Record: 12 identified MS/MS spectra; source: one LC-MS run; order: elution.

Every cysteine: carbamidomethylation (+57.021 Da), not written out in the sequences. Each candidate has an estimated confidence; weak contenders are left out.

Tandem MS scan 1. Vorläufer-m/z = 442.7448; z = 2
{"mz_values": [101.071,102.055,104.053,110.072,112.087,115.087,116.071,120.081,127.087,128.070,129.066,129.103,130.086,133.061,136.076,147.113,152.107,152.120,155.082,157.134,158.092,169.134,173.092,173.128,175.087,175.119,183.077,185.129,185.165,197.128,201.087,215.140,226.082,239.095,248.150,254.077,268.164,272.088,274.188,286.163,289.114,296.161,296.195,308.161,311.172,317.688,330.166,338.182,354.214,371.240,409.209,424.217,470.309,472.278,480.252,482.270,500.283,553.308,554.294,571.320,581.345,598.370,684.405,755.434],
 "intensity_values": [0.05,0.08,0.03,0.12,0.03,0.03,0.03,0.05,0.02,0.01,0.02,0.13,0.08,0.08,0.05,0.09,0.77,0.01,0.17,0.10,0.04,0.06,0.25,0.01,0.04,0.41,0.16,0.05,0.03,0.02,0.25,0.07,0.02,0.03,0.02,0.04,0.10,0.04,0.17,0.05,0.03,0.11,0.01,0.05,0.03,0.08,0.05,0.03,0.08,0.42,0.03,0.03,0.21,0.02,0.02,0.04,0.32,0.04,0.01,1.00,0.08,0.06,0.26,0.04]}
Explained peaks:
y1	175.119
y2	371.240
y3	500.283
y4	571.320
y4 2+	286.163
y5	684.405
y6	755.434
b2	201.087
y1-NH3	158.092
y2-NH3	354.214
y3-H2O	482.270
y4-H2O	553.308
y4-NH3	554.294
b2-H2O	183.077
b3-H2O	296.161
a1	102.055
a2	173.092
AI-CO internal	157.134
AI internal	185.129
immonium R-NH3	112.087
Potential peptides:
1. EAIAEK(cr)R | 98%
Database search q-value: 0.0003; Observed mass: 883.475 Da; Order not fixed by the main ion series: none

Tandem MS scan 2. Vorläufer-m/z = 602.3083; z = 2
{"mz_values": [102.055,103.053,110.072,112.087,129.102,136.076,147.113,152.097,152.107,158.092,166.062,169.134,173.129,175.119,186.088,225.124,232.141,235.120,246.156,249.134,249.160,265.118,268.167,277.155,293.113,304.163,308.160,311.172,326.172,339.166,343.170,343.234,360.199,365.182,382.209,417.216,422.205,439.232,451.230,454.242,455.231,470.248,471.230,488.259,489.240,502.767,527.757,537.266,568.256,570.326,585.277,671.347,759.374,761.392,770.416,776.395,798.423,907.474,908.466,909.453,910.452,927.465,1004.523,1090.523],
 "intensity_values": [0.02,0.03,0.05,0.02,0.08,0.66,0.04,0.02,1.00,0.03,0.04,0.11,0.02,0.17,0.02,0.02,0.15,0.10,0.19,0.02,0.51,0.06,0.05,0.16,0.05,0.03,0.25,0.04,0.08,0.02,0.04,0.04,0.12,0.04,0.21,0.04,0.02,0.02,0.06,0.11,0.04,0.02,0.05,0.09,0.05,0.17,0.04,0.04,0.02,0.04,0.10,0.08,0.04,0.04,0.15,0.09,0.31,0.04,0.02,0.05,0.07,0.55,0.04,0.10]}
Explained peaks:
y1	175.119
y2	232.141
y3	360.199
y4	488.259
y6	798.423
y7	927.465
y8	1090.523
b2	277.155
y1-NH3	158.092
y3-NH3	343.170
y4-H2O	470.248
y4-NH3	471.230
y5-NH3	585.277
y7-H2O	909.453
y7-H2O 2+	455.231
a2	249.160
QG internal	186.088
YE-CO internal	265.118
YE internal	293.113
EK(cr)-H2O internal	308.160
K(cr)N internal	311.172
EK(cr) internal	326.172
K(cr)NQ internal	439.232
immonium E	102.055
immonium R-NH3	112.087
immonium Y	136.076
Potential peptides:
1. LYEK(cr)NQQGR | 99%
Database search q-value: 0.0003; Organism: Escherichia coli; Observed mass: 1202.602 Da; Order not fixed by the main ion series: K4-N5

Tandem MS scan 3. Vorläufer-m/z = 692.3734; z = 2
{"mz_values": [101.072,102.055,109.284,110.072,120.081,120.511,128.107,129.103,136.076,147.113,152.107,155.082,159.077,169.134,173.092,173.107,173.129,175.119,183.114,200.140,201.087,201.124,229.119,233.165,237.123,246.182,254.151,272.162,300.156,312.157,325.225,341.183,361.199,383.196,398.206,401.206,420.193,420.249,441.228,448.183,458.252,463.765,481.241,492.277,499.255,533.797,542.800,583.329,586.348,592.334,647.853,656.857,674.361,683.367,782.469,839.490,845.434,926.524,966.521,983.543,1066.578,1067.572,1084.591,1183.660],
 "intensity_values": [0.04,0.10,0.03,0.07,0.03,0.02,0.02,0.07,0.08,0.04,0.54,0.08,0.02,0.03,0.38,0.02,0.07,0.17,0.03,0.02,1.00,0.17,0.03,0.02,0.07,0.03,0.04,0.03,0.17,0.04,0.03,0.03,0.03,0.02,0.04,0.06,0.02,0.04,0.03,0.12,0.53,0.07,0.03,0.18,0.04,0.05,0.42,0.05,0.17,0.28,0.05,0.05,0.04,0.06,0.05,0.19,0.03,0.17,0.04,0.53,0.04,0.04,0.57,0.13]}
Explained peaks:
y1	175.119
y2	361.199
y3	458.252
y4	586.348
y5	782.469
y6	839.490
y6 2+	420.249
y7	926.524
y7 2+	463.765
y8	983.543
y8 2+	492.277
y9	1084.591
y9 2+	542.800
y10	1183.660
y10 2+	592.334
y11 2+	656.857
b2	201.087
b3	300.156
b4	401.206
y3-NH3	441.228
y8-NH3	966.521
y9-H2O	1066.578
y9-NH3	1067.572
y9-H2O 2+	533.797
y10-H2O 2+	583.329
y11-H2O 2+	647.853
b4-H2O	383.196
a2	173.092
a3	272.162
parent-H2O 2+	683.367
TG internal	159.077
VT-CO internal	173.129
VT-H2O internal	183.114
VT internal	201.124
EV internal	229.119
GK(cr) internal	254.151
K(cr)K internal	325.225
SGK(cr) internal	341.183
GSGK(cr) internal	398.206
immonium E	102.055
Potential peptides:
1. AEVTGSGK(cr)KPWR | 99%
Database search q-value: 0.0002; Organism: Escherichia coli; Observed mass: 1382.732 Da; Order not fixed by the main ion series: none

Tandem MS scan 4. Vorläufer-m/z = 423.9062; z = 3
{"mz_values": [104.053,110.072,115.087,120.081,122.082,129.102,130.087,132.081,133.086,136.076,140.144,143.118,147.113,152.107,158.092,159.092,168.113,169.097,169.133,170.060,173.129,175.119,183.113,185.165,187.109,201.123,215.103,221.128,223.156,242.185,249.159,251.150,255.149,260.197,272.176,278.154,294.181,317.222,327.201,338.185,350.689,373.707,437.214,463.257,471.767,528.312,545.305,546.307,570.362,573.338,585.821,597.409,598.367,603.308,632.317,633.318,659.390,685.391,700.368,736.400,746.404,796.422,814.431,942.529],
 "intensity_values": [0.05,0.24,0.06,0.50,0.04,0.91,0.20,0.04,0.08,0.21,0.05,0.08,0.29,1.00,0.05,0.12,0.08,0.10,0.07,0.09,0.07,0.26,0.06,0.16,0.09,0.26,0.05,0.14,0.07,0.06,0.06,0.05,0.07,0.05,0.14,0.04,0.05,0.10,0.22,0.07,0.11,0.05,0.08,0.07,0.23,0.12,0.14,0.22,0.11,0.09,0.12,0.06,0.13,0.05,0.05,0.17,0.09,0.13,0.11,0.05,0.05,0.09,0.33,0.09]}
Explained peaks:
y1	147.113
y2	260.197
y3	317.222
y5	570.362
y6	685.391
y7	814.431
y8	942.529
y8 2+	471.767
y9 2+	528.312
y10 2+	585.821
b2	215.103
y1-H2O	129.102
y1-NH3	130.087
y2-H2O	242.185
y7-H2O	796.422
y8-NH3 2+	463.257
a2	187.109
Potential peptides:
1. VDLKEDGK(cr)GLK | 99%
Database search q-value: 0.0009; Observed mass: 1268.697 Da; Order not fixed by the main ion series: G7-K8

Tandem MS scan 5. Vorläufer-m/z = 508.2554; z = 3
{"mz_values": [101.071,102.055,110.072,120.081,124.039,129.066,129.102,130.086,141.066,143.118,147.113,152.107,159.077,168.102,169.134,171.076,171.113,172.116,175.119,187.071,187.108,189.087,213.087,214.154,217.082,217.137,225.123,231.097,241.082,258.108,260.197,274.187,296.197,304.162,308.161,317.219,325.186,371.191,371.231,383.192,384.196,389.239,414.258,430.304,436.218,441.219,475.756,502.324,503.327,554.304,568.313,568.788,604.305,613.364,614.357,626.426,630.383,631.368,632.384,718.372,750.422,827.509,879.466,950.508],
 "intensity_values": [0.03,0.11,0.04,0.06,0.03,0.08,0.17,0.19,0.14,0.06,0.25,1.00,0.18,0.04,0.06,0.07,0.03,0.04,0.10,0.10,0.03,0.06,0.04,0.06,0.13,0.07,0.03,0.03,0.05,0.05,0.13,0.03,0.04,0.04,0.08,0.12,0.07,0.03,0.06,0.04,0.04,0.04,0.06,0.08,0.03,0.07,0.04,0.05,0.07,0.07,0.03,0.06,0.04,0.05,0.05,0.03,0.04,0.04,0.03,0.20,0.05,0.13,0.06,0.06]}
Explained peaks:
y1	175.119
y2	304.162
y3	441.219
y4	554.304
y5	750.422
y6	879.466
y7	950.508
y7 2+	475.756
y9 2+	568.788
y10 2+	604.305
b2	217.082
a2	189.087
immonium E	102.055
immonium H	110.072
Potential peptides:
1. TDVAGEAEK(cr)LHER | 90%
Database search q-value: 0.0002; Organism: Escherichia coli; Observed mass: 1521.744 Da; Order not fixed by the main ion series: T1-D2, G5-E6

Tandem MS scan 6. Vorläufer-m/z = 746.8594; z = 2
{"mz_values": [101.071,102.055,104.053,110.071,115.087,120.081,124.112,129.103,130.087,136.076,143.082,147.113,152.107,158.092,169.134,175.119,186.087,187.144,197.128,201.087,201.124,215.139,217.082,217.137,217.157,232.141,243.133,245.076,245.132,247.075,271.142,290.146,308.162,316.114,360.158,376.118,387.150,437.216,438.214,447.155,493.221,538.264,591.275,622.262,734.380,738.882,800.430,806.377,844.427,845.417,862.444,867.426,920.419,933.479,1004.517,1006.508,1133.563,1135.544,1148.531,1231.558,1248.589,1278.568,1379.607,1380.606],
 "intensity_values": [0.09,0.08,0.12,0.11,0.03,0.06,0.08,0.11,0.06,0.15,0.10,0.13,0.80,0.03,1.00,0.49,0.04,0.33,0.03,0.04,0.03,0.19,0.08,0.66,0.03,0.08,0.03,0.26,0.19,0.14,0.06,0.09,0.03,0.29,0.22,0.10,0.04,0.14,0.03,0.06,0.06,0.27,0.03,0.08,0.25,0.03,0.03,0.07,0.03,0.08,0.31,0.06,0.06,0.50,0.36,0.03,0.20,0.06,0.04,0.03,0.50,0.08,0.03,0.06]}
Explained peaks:
y1	175.119
y2	290.146
y3	437.216
y4	538.264
y5	734.380
y6	862.444
y7	933.479
y8	1004.517
y9	1133.563
y10	1248.589
b2	245.132
b3	360.158
y1-NH3	158.092
y6-H2O	844.427
y6-NH3	845.417
y10-NH3	1231.558
a2	217.137
AA-CO internal	115.087
AA internal	143.082
EA internal	201.087
DE-CO internal	217.082
DE internal	245.076
MD internal	247.075
AAQ internal	271.142
DEA internal	316.114
MDE internal	376.118
DEAA internal	387.150
MDEA internal	447.155
immonium Q	101.071
immonium E	102.055
immonium M	104.053
immonium F	120.081
Potential peptides:
1. LMDEAAQK(cr)TFDR | 99%
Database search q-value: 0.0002; Organism: Escherichia coli; Observed mass: 1491.704 Da; Order not fixed by the main ion series: L1-M2

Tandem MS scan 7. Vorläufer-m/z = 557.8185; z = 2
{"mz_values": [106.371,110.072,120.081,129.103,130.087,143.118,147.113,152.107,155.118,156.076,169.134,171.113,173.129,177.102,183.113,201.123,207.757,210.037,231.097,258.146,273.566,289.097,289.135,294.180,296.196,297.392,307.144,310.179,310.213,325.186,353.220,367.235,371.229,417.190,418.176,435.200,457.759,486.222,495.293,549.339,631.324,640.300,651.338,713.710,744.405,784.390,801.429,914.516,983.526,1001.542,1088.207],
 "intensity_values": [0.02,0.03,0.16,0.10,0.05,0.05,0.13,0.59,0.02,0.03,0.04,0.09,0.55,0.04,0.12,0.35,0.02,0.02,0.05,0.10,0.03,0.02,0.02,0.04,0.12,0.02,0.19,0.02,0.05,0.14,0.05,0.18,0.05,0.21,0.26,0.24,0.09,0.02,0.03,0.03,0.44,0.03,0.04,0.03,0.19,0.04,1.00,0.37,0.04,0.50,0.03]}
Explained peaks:
y1	147.113
y2	307.144
y3	435.200
y4	631.324
y5	744.405
y6	801.429
y7	914.516
y7 2+	457.759
y8	1001.542
b2	201.123
b4	371.229
y1-H2O	129.103
y1-NH3	130.087
y2-H2O	289.135
y3-H2O	417.190
y3-NH3	418.176
y8-H2O	983.526
b2-H2O	183.113
b3-H2O	296.196
b4-H2O	353.220
a2	173.129
LG-CO internal	143.118
LG internal	171.113
SLG internal	258.146
QC internal	289.097
LK(cr) internal	310.213
K(cr)Q internal	325.186
GLK(cr) internal	367.235
GLK(cr)Q internal	495.293
Potential peptides:
1. ISLGLK(cr)QCK | 99%
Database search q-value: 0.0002; Organism: Escherichia coli; Observed mass: 1113.622 Da; Order not fixed by the main ion series: none

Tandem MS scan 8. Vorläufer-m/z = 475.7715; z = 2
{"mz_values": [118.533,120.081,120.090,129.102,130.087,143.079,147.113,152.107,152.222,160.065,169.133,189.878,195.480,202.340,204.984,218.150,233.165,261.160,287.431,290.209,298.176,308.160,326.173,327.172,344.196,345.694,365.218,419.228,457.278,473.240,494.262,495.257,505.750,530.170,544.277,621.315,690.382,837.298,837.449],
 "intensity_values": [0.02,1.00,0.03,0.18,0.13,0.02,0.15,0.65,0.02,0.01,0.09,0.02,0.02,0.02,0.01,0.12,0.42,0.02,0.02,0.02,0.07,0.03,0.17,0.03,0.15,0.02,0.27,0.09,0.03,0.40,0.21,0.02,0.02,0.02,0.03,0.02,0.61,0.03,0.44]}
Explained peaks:
y1	147.113
y2	218.150
y3	365.218
y4	494.262
y5	690.382
y5 2+	345.694
y6	837.449
y6 2+	419.228
b2	261.160
b3	457.278
y1-H2O	129.102
y1-NH3	130.087
a2	233.165
K(cr)E-CO internal	298.176
K(cr)E-H2O internal	308.160
K(cr)E internal	326.173
FK(cr) internal	344.196
FK(cr)E internal	473.240
K(cr)EFA internal	544.277
immonium F	120.081
Potential peptides:
1. LFK(cr)EFAK | 99%
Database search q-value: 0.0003; Organism: Escherichia coli; Observed mass: 949.528 Da; Order not fixed by the main ion series: none

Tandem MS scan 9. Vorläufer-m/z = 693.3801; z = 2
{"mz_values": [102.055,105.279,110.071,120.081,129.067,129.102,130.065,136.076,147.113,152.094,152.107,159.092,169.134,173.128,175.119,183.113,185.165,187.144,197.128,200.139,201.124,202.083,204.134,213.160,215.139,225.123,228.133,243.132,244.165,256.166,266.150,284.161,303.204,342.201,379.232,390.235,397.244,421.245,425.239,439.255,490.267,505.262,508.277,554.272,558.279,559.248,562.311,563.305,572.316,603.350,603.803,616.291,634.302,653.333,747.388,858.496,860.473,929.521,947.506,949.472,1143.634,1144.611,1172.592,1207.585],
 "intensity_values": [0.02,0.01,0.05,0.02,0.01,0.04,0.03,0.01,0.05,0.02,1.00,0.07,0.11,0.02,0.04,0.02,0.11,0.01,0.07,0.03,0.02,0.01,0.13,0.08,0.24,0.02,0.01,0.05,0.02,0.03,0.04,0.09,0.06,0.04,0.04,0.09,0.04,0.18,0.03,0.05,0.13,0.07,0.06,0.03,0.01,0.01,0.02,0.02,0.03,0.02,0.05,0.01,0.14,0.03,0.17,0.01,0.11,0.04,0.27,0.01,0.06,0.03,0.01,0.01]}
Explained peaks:
y1	147.113
y2	204.134
y3	303.204
y4	390.235
y5	505.262
y6	634.302
y7	747.388
y8	860.473
y9	947.506
y10	1143.634
y10 2+	572.316
b2	243.132
b3	439.255
y1-H2O	129.102
y6-H2O	616.291
b2-H2O	225.123
b3-H2O	421.245
b4-H2O	508.277
a1	102.055
a2	215.139
SL-CO internal	173.128
SL-H2O internal	183.113
SL internal	201.124
K(cr)S-CO internal	256.166
K(cr)S-H2O internal	266.150
K(cr)S internal	284.161
IK(cr)S-H2O internal	379.232
IK(cr)S internal	397.244
Potential peptides:
1. EIK(cr)SLIEDSVGK | 99%
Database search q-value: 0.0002; Organism: Escherichia coli; Observed mass: 1384.746 Da; Order not fixed by the main ion series: E1-I2

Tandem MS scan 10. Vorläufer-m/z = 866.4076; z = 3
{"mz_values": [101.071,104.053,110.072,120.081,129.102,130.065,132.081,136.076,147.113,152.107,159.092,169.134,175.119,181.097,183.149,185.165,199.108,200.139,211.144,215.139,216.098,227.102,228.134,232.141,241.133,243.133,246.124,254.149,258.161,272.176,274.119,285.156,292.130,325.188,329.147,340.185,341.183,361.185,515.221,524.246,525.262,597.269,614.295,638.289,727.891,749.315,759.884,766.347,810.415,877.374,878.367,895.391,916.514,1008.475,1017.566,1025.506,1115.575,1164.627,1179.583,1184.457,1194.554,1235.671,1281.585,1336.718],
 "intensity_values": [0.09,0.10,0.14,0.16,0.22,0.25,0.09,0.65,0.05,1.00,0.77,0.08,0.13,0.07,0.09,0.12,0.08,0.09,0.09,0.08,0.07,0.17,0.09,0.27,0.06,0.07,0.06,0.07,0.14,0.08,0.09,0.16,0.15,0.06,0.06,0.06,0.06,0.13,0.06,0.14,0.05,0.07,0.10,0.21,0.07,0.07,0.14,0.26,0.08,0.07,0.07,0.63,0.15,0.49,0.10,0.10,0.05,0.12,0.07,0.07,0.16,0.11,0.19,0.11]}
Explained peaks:
y1	175.119
y2	232.141
y3	361.185
y3 2+	181.097
y4	524.246
y5	638.289
y6	766.347
y7	895.391
y8	1008.475
y9	1194.554
y10	1281.585
b4	515.221
b5	614.295
b6	810.415
b9	1025.506
y6-NH3	749.315
y7-H2O	877.374
y7-NH3	878.367
b5-NH3	597.269
a2	258.161
IE-CO internal	215.139
QS internal	216.098
IE internal	243.133
SW-CO internal	246.124
SW internal	274.119
YQ internal	292.130
VDN internal	329.147
K(cr)SG internal	341.183
immonium Q	101.071
immonium Y	136.076
immonium W	159.092
Potential peptides:
1. WVDNVK(cr)SGAYQSWIEQNYEGR | 99%
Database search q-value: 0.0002; Organism: Escherichia coli; Observed mass: 2596.201 Da; Order not fixed by the main ion series: W1-N4, S7-A9, Y10-Q11

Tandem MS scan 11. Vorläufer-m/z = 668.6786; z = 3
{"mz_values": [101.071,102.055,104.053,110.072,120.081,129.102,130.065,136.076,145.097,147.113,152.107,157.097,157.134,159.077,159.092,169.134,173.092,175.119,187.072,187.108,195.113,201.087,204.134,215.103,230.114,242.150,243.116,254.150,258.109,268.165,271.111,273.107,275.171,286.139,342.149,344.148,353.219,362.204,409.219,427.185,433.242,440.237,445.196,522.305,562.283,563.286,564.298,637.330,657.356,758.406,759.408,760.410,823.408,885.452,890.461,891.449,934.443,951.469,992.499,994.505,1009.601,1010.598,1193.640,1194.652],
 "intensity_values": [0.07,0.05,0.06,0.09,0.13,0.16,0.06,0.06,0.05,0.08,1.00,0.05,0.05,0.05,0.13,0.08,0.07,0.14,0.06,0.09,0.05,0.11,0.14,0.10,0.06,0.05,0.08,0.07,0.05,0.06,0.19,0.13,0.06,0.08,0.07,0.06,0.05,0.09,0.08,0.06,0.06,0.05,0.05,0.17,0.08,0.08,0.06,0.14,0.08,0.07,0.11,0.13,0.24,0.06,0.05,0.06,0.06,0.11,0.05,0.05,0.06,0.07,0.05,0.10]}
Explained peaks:
y1	175.119
y3	409.219
y4	522.305
y5	637.330
y6	823.408
y7	951.469
b2	173.092
b3	230.114
y7-NH3	934.443
a2	145.097
VGK(cr) internal	353.219
immonium Q	101.071
immonium E	102.055
immonium F	120.081
immonium W	159.092
Potential peptides:
1. TAGVGK(cr)SAEALQWDLSFR | 90%
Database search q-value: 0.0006; Organism: Escherichia coli; Observed mass: 2003.014 Da; Order not fixed by the main ion series: T1-A2, V4-L11, S16-F17

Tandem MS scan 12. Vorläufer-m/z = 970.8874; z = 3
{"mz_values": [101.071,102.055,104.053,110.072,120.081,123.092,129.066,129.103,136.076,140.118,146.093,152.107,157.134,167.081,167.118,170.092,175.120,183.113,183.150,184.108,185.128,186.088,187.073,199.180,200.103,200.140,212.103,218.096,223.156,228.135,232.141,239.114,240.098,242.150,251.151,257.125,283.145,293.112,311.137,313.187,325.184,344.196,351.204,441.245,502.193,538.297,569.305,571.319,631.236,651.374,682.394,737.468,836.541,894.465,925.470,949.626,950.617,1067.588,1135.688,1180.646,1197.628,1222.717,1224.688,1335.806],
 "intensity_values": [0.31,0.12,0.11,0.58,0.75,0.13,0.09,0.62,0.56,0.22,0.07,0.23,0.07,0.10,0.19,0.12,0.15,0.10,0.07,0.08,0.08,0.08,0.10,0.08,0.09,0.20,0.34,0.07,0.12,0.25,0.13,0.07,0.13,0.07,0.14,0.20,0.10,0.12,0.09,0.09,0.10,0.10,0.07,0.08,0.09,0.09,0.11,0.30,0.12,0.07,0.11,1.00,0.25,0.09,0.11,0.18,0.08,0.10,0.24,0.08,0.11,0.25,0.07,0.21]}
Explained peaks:
y1	175.120
y6	737.468
y7	836.541
y8	949.626
y10	1135.688
y11	1222.717
y12	1335.806
b2	185.128
b3	313.187
b4	441.245
b5	569.305
b6	682.394
b8	925.470
b2-H2O	167.118
a2	157.134
PGK(cr) internal	351.204
PLAQQ internal	538.297
immonium Q	101.071
immonium E	102.055
Potential peptides:
1. AIQQQIENPLAQQILSGELVPGK(cr)VIR | 99%
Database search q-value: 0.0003; Organism: Escherichia coli; Observed mass: 2909.640 Da; Order not fixed by the main ion series: A1-I2, E7-N8, P9-I14, G17-E18, P21-I25

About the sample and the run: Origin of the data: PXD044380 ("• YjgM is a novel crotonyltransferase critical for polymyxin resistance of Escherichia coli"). The sample originates from Escherichia coli. Conditions of this sample: material: whole-cell protein; genotype: wild type; extract: crotonyl-lysine peptide enrichment. Proteolysis was carried out with trypsin. Peptides were fragmented with HCD and the spectra were recorded on Q Exactive.